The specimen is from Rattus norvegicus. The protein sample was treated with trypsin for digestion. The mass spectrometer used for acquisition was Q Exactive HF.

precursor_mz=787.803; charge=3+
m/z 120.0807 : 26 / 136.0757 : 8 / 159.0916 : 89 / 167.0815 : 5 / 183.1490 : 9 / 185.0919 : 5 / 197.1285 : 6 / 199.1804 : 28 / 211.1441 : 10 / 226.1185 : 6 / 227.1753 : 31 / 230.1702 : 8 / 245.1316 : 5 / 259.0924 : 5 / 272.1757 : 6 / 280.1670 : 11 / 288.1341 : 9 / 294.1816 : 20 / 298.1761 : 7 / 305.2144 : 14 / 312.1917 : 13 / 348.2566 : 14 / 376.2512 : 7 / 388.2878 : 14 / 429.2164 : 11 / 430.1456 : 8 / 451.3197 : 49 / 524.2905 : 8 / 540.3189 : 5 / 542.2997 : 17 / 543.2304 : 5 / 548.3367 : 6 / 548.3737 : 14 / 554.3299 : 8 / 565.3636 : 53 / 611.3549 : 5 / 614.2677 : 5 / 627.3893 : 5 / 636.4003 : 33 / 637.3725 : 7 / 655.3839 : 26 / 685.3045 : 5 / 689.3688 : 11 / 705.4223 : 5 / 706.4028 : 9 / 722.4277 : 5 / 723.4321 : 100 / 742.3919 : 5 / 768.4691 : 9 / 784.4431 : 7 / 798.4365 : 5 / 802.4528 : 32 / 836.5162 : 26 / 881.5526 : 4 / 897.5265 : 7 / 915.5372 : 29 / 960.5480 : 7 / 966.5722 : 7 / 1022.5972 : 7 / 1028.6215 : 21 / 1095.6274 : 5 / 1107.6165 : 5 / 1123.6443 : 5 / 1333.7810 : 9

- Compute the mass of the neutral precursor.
  2360.387 Da, where the mass equals 3 times (m/z − 1.00728).

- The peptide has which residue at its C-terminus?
  Lysine, i.e. K.

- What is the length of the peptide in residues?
  18 residues in total.

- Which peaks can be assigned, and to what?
  723.4321 [y4+] | 159.0916 [imm W] | 565.3636 [y2+] | 451.3197 [y1+] | 636.4003 [y3+] | 802.4528 [b7+] | 227.1753 [b2+] | 915.5372 [b8+] | 199.1804 [a2+] | 655.3839 [int. PSIMLL] | 836.5162 [y5+] | 120.0807 [imm F] | 1028.6215 [b9+] | 294.1816 [int. PLT-H2O] | 542.2997 [int. PSIML] | 305.2144 [whole tag] | 312.1917 [int. PLT] | 280.1670 [int. PSI-H2O] | 429.2164 [int. PSIM] | 211.1441 [int. LP] | 288.1341 [int. TW] | 706.4028 [y4-NH3+] | 1333.7810 [y9+] | 183.1490 [int. LP-CO] | 1022.5972 [y6+] | 298.1761 [int. PSI] | 784.4431 [b7-H2O+] | 897.5265 [b8-H2O+] | 548.3367 [y2-NH3+] | 185.0919 [int. PS] | 1123.6443 [y7+] | 245.1316 [int. IM] | 540.3189 [b5-H2O+] | 167.0815 [int. PS-H2O] | 611.3549 [int. PLTWL] | 705.4223 [y4-H2O+]

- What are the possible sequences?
  IIFPSIMLLPLTWLSANK[TMTpro]
P(correct): 98%

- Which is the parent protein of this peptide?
  NADH-ubiquinone oxidoreductase chain 4 (Mt-nd4, P05508), residues 4 to 21 (not unique: other genes encoding it, 2).